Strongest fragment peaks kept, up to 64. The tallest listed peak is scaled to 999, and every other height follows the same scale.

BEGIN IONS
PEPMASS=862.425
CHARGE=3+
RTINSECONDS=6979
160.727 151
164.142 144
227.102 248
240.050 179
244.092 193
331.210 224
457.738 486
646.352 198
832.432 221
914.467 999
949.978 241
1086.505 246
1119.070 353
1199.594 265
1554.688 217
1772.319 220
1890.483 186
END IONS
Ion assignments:
331.210 → y3 +VGR
914.467 → y9
457.738 → y9^2
1086.505 → y11 +GD
1199.594 → y12 +L
1119.070 → y21^2
244.092 → b3-H2O
227.102 → int PE
Possible sequences:
1. SSSSPELQTLQDILGDPGDKADVGR (confidence 60%)
Neutral mass: 2584.253 Da

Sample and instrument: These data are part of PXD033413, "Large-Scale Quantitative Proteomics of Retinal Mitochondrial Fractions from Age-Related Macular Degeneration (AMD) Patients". Taxon: Homo sapiens. Recorded for this sample: material: retinal pigment epithelium, organelle-enriched fraction; clinical group: no AMD (Minnesota Grading System stage 1). Protein cleavage by trypsin. Run on Orbitrap Fusion Lumos.